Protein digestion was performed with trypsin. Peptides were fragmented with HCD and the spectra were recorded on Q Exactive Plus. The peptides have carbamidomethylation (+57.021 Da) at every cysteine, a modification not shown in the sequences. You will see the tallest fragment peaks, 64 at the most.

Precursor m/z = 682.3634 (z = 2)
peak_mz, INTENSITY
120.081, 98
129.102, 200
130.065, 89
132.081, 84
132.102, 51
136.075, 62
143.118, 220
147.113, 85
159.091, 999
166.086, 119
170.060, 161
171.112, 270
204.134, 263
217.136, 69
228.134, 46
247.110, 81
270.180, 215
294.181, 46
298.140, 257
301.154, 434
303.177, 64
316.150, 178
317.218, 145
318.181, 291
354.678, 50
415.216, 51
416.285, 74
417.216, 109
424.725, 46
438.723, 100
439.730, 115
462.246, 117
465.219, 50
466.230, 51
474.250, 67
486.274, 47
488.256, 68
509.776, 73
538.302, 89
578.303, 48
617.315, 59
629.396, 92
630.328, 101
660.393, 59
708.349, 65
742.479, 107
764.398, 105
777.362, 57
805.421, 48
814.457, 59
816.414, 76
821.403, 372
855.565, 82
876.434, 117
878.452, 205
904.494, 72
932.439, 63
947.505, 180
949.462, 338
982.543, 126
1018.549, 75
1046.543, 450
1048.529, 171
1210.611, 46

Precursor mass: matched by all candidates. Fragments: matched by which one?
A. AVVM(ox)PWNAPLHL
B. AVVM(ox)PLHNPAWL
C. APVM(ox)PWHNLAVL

The peptide is AVVM(ox)PLHNPAWL (B). Ion types: b and y; matched: 6 for A, 11 for B and 1 for C.

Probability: 0.99
Explained peaks: 132.102 = y1, 143.118 = a2, 159.091 = imm(W), 171.112 = b2, 270.180 = b3, 318.181 = y2, 417.216 = b4, 439.730 = b8(2+), 462.246 = PLHN internal, 486.274 = y4, 488.256 = b9(2+), 814.457 = b8-CH4SO, 878.452 = b8, 947.505 = y8, 982.543 = b10-CH4SO, 1018.549 = a10, 1046.543 = b10